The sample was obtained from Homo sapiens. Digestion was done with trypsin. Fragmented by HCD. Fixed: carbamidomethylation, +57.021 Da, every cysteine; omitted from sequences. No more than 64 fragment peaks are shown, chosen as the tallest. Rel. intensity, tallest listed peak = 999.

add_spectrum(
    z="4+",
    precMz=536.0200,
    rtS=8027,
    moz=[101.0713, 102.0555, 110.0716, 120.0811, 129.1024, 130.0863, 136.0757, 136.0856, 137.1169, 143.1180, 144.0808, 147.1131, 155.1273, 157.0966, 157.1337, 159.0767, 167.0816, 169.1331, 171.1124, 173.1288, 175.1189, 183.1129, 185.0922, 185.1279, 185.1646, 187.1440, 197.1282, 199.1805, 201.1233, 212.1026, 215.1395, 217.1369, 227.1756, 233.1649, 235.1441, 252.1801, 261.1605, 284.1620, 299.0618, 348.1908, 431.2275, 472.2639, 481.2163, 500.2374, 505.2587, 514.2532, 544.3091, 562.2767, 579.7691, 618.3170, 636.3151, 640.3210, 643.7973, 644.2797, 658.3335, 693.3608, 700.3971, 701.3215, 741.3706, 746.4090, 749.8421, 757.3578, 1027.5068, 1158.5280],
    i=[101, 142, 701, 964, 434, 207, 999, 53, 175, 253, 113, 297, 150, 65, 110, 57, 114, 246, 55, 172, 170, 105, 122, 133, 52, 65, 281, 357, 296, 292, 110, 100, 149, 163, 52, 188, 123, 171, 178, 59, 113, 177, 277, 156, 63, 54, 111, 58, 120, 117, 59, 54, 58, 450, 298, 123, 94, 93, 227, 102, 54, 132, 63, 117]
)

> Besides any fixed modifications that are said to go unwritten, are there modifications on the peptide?
Yes, specifically deamidation on N8.

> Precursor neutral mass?
The neutral mass is 2140.051 Da, from (m/z − 1.00728) × 4.

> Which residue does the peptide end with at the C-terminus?
K (lysine).

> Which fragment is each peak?
y1 +K (147.1131), y5 (658.3335), y9²⁺ (562.2767), y10²⁺ +Y (643.7973), y11²⁺ +N(deam) (701.3215), y12²⁺ +P (749.8421), y12³⁺ (500.2374), b2 +FL (261.1605), b3 +S (348.1908), b5 +PV (544.3091), y1-H2O (129.1024), y1-NH3 (130.0863), a2 (233.1649), SPV internal (284.1620), immonium H (110.0716), immonium F (120.0811), immonium Y (136.0757)

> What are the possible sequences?
FLSPVVPN(deam)YDNVHPNYHK [fairly high]

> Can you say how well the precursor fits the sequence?
Calculated m/z 536.0167 implies an error of +6.1 ppm.

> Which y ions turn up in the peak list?
y1, y5, y9, y10, y11 and y12.

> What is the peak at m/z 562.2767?
m/z 562.2767: y9²⁺, the last 9 residues (DNVHPNYHK), charge 2+.

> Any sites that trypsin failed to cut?
Zero.